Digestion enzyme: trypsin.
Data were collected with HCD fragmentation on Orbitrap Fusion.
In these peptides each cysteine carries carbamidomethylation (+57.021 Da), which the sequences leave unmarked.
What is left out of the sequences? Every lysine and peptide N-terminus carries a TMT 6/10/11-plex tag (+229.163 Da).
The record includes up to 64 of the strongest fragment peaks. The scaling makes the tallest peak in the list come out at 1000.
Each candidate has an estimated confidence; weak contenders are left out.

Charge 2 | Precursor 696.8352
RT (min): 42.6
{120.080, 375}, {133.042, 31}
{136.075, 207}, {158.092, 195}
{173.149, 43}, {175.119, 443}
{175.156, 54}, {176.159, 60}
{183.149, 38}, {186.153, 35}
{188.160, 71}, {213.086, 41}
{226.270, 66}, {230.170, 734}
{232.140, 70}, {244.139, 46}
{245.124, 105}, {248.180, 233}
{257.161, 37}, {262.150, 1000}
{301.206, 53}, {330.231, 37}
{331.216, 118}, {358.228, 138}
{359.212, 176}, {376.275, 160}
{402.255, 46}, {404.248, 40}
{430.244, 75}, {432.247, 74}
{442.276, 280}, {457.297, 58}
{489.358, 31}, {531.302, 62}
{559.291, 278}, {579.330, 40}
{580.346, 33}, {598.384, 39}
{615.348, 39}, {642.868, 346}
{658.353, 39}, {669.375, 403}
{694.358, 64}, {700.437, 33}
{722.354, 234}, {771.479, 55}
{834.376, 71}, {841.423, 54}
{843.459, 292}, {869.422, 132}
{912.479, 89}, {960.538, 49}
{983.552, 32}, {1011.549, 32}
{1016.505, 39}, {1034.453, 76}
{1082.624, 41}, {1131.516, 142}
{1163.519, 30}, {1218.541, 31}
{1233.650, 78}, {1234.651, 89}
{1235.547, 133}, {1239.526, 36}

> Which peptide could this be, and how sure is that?
EAEYFFDSR, 0.99

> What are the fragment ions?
[(262.150, "y(2)"), (230.170, "cleaved tag"), (175.119, "y(1)"), (120.080, "immonium F"), (559.291, "b(3)"), (722.354, "b(4)"), (136.075, "immonium Y"), (158.092, "y(1)-NH3"), (359.212, "b(1)"), (1131.516, "b(7)"), (869.422, "b(5)"), (331.216, "a(1)"), (245.124, "y(2)-NH3"), (1034.453, "y(8)"), (834.376, "y(6)"), (694.358, "a(4)"), (531.302, "a(3)"), (841.423, "a(5)"), (402.255, "a(2)"), (244.139, "y(2)-H2O"), (1218.541, "b(8)")]

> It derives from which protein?
Terminal uridylyltransferase 4 (TUT4, Q5TAX3), residues 1273 to 1281.

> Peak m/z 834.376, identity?
The signal at m/z 834.376 is annotated y(6): the last 6 residues (YFFDSR), charge 1+.

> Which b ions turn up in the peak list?
b1, b3, b4, b5, b7 and b8.